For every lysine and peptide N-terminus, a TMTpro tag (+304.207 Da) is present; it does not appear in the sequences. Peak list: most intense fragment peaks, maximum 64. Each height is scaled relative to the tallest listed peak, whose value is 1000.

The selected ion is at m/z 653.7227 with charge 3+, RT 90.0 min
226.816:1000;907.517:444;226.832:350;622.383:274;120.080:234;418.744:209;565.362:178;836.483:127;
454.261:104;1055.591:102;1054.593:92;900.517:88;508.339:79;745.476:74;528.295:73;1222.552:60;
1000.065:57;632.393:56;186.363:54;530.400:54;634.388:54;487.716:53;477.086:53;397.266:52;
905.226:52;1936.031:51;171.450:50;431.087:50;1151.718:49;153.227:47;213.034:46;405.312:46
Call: IVDFGAFVAIGGGK
Reliability: very high, 99%
Next best: none close
Mods: only the fixed ones
Calculated monoisotopic mass: 1958.1486 Da
Cleavages seen: 7 of 13
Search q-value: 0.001
Precursor neutral mass: 1958.146 Da
Order taken from the database: I1-D3, F4-G5, V8-I10, G13-K14
Assignments:
907.517  b6
622.383  y4
120.080  imm. F
565.362  y3
836.483  b5
1055.591  b7+i
1054.593  b7
508.339  y2
632.393  b3

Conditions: The protein sample was treated with trypsin for digestion. Acquisition instrument: Orbitrap Fusion Lumos.